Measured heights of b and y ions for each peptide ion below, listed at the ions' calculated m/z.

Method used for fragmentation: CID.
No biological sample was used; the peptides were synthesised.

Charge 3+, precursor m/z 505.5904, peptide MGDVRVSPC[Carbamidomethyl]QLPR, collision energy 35
175.12 13 y1
189.07 16 b2
193.13 1 y3(2+)
257.16 6 y4(2+)
272.17 33 y2
280.14 4 b5(2+)
304.10 21 b3
337.18 2 y5(2+)
373.19 47 b7(2+)
385.70 192 y6(2+)
403.16 9 b4
421.71 27 b8(2+)
429.22 30 y7(2+)
513.31 65 y4
556.80 39 y9(2+)
559.27 16 b5
565.76 44 b10(2+)
606.34 176 y10(2+)
622.30 29 b11(2+)
658.33 20 b6
663.85 224 y11(2+)
673.35 21 y5
692.36 999 y12(2+)
745.37 81 b7
770.40 91 y6
842.42 1 b8
857.43 8 y7
956.50 2 y8
1002.45 3 b9
1112.60 1 y9
1130.51 2 b10
1243.59 1 b11

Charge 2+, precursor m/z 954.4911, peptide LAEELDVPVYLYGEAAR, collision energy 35
314.17 2 b3
317.19 5 y3
443.21 18 b4
446.24 4 y4
503.26 36 y5
556.30 25 b5
619.33 2 y11(2+)
666.32 58 y6
671.32 69 b6
733.39 2 y13(2+)
770.39 354 b7
779.40 43 y7
862.43 9 y15(2+)
867.45 8 b8
897.95 3 y16(2+)
942.47 60 y8
966.51 9 b9
1041.54 11 y9
1129.58 24 b10
1138.59 999 y10
1237.66 90 y11
1242.66 23 b11
1352.68 107 y12
1405.72 25 b12
1462.75 4 b13
1465.77 29 y13
1591.79 10 b14
1594.81 7 y14
1662.83 2 b15
1723.85 1 y15
1733.86 10 b16

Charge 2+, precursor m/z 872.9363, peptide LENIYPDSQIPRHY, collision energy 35
243.13 1 b2
319.14 17 y2
357.18 99 b3
470.26 70 b4
475.24 68 y3
508.25 6 y8(2+)
556.78 31 y9(2+)
572.29 476 y4
633.32 157 b5
638.31 90 y10(2+)
685.38 107 y5
694.85 24 y11(2+)
713.87 10 b12(2+)
730.38 16 b6
751.87 113 y12(2+)
782.40 168 b13(2+)
813.44 40 y6
816.39 28 y13(2+)
845.40 65 b7
900.47 191 y7
932.44 24 b8
1015.50 29 y8
1060.49 36 b9
1112.55 999 y9
1173.58 171 b10
1270.63 6 b11
1275.61 308 y10
1388.70 16 y11
1426.73 24 b12
1502.74 5 y12
1563.79 1 b13

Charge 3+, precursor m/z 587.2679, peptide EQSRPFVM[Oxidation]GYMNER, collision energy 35
175.12 35 y1
251.12 11 b4(2+)
258.11 43 b2
275.13 25 y4(2+)
304.16 50 y2
345.14 34 b3
356.66 81 y5(2+)
373.19 34 b6(2+)
385.17 132 y6(2+)
418.20 345 y3
422.72 38 b7(2+)
458.69 518 y7(2+)
496.24 145 b8(2+)
501.24 86 b4
508.22 237 y8(2+)
549.24 999 y4
581.75 92 y9(2+)
598.29 112 b5
606.28 38 b10(2+)
630.28 407 y10(2+)
708.33 137 y11(2+)
712.31 173 y5
745.36 42 b6
751.85 369 y12(2+)
769.33 704 y6
793.34 17 b13(2+)
815.88 24 y13(2+)
844.43 25 b7
916.37 266 y7
991.47 8 b8
1015.43 38 y8
1048.49 3 b9
1162.50 4 y9

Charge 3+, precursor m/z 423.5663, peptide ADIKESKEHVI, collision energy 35
132.10 81 y1
187.07 120 b2
214.63 4 b4(2+)
231.17 64 y2
249.14 34 y4(2+)
279.15 9 b5(2+)
300.16 23 b3
313.19 16 y5(2+)
322.67 402 b6(2+)
356.70 834 y6(2+)
368.23 23 y3
386.71 76 b7(2+)
428.25 50 b4
451.23 5 b8(2+)
485.27 165 y8(2+)
497.27 47 y4
519.76 568 b9(2+)
541.81 744 y9(2+)
557.29 222 b5
569.30 999 b10(2+)
599.33 216 y10(2+)
625.37 7 y5
644.33 280 b6
712.40 13 y6
772.42 1 b7
841.44 19 y7
901.46 2 b8
969.54 1 y8

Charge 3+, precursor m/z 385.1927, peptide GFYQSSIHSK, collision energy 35
147.11 2 y1
186.11 1 y3(2+)
205.10 101 b2
234.14 8 y2
242.65 2 y4(2+)
286.16 11 y5(2+)
329.68 31 y6(2+)
368.16 20 b3
371.20 11 y3
393.71 16 y7(2+)
460.72 2 b8(2+)
475.24 999 y8(2+)
484.29 3 y4
496.22 4 b4
504.23 1 b9(2+)
548.77 1 y9(2+)
571.32 5 y5
583.25 1 b5
658.35 29 y6
670.28 1 b6
786.41 1 y7

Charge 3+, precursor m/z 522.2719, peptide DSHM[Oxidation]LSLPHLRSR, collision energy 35
175.12 33 y1
203.07 18 b2
244.08 20 b4(2+)
262.15 21 y2
266.17 11 y4(2+)
300.63 7 b5(2+)
334.70 15 y5(2+)
340.13 122 b3
344.14 8 b6(2+)
383.23 203 y6(2+)
418.25 22 y3
439.77 128 y7(2+)
449.21 123 b8(2+)
483.29 304 y8(2+)
487.16 157 b4
517.74 10 b9(2+)
531.34 57 y4
539.83 704 y9(2+)
574.28 14 b10(2+)
600.24 94 b5
613.35 999 y10(2+)
652.33 35 b11(2+)
668.40 36 y5
681.87 152 y11(2+)
687.28 26 b6
695.85 19 b12(2+)
725.39 8 y12(2+)
765.45 6 y6
800.36 26 b7
878.53 4 y7
897.41 16 b8
1034.47 1 b9

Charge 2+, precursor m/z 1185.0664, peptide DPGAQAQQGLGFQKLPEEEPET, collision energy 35
341.15 5 b4
346.16 92 y3
469.20 45 b5
475.20 45 y4
540.24 57 b6
604.25 15 y5
668.30 81 b7
702.34 3 y12(2+)
733.29 5 y6
770.40 24 b15(2+)
787.39 1 y14(2+)
796.36 150 b8
818.93 10 b16(2+)
830.34 999 y7
851.42 28 y15(2+)
853.38 56 b9
883.45 44 b17(2+)
915.45 7 y16(2+)
943.43 219 y8
947.97 150 b18(2+)
966.46 325 b10
1012.49 790 b19(2+)
1015.00 65 y18(2+)
1023.49 72 b11
1050.52 31 y19(2+)
1061.02 29 b20(2+)
1071.52 248 y9
1125.54 381 b21(2+)
1127.55 208 y21(2+)
1170.55 87 b12
1199.58 64 y10
1298.61 172 b13
1346.65 80 y11
1403.67 312 y12
1426.71 171 b14
1516.75 40 y13
1539.79 920 b15
1573.77 186 y14
1636.84 12 b16
1701.83 40 y15
1765.89 89 b17
1829.89 29 y16
1894.93 117 b18
1900.93 50 y17

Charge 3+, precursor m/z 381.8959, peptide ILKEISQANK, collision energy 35
147.11 6 y1
166.60 1 y3(2+)
178.14 1 b3(2+)
227.18 108 b2
230.63 13 y4(2+)
261.16 8 y2
274.15 30 y5(2+)
299.20 11 b5(2+)
330.69 3 y6(2+)
332.19 85 y3
342.72 54 b6(2+)
355.27 6 b3
395.21 1 y7(2+)
442.27 22 b8(2+)
459.26 999 y8(2+)
460.25 110 y4
484.31 10 b4
499.29 12 b9(2+)
515.80 472 y9(2+)
547.28 42 y5
597.40 24 b5
660.37 6 y6
684.43 8 b6
789.41 19 y7
812.49 1 b7
883.52 1 b8

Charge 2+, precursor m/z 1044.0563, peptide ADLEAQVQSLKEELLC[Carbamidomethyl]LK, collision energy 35
420.23 203 y3
429.20 64 b4
500.24 145 b5
533.31 151 y4
573.33 15 y9(2+)
592.32 24 b11(2+)
628.29 166 b6
646.40 204 y5
656.84 70 b12(2+)
721.36 99 b13(2+)
727.36 239 b7
730.41 50 y12(2+)
775.44 178 y6
777.90 115 b14(2+)
794.44 101 y13(2+)
829.96 621 y14(2+)
834.45 46 b15(2+)
855.42 175 b8
894.48 96 y15(2+)
904.48 304 y7
914.46 83 b16(2+)
942.45 182 b9
951.02 999 y16(2+)
1008.54 105 y17(2+)
1032.58 462 y8
1055.54 103 b10
1145.66 208 y9
1183.63 43 b11
1232.69 476 y10
1312.67 97 b12
1360.75 528 y11
1441.72 154 b13
1459.82 343 y12
1554.80 124 b14
1587.88 92 y13
1658.91 70 y14
1667.89 116 b15
1787.96 10 y15
1827.92 59 b16
1941.00 39 b17